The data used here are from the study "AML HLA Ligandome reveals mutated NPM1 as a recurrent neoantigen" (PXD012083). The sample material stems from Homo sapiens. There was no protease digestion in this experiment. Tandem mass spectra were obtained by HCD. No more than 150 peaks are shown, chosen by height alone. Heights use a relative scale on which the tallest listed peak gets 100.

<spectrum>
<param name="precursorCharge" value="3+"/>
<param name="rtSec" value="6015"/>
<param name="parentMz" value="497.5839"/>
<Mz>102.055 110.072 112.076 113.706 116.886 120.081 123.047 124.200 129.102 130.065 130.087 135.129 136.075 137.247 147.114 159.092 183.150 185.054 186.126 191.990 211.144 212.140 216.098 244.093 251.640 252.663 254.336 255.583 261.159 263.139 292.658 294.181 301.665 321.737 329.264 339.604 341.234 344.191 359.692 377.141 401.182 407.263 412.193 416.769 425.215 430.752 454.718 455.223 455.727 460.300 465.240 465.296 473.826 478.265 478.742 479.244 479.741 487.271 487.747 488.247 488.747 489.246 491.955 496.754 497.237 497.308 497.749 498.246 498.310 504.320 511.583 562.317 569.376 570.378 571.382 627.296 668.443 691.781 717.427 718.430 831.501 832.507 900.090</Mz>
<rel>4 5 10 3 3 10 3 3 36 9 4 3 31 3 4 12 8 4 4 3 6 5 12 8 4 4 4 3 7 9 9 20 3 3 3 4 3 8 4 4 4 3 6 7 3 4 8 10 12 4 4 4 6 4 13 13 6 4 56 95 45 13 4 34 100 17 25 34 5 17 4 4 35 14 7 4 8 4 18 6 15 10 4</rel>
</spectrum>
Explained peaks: y1 at 147.114, y2 at 294.181, y3 at 407.263, y4 at 504.320, y4^2 at 252.663, b3 at 344.191, y1-H2O at 129.102, y1-NH3 at 130.087, b5-NH3 at 627.296, immonium F at 120.081, immonium W at 159.092
Top candidate: KSQWNNDNPLFK [probable]
Elemental formula: C67H99N19O20
Precursor mass error: -1.0 ppm
Matched intensity: 13%
Backbone bonds with an ion: 5 of 11
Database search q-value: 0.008
Protein: Integrin beta-2 (ITGB2, P05107)
Species: Homo sapiens
Neutral mass: 1489.730 Da
Residues whose order the peaks leave open: K1-Q3, W4-N8